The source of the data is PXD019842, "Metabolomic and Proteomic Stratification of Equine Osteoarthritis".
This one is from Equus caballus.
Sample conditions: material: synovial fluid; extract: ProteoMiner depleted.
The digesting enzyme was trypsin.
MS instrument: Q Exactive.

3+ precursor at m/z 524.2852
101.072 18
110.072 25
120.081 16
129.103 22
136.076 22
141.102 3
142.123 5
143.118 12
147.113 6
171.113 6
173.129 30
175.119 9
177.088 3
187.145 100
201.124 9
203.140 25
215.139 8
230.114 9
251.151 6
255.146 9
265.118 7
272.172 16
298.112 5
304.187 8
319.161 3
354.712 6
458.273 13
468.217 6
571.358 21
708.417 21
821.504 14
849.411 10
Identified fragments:
110.072  immonium H
136.076  immonium Y
143.118  internal LG-CO
171.113  internal LG
173.129  internal LS-CO
175.119  y1
187.145  a2
201.124  internal LS
215.139  b2
251.151  internal LH
255.146  y2-NH3
272.172  y2
354.712  y6(2+)
458.273  y4
571.358  y5
708.417  y6
821.504  y7
Candidates, best first:
1. TLGGSGNYLHLSVPR (prob. 99%)
Modifications: none | Chemical formula: C69H111N21O21 | Theoretical neutral mass: 1569.8263 Da | Bonds covered: 7 of 14 | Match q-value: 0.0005 | Organism: Equus caballus | Observed mass: 1569.834 Da | Peptide ends: one end was not made by the enzyme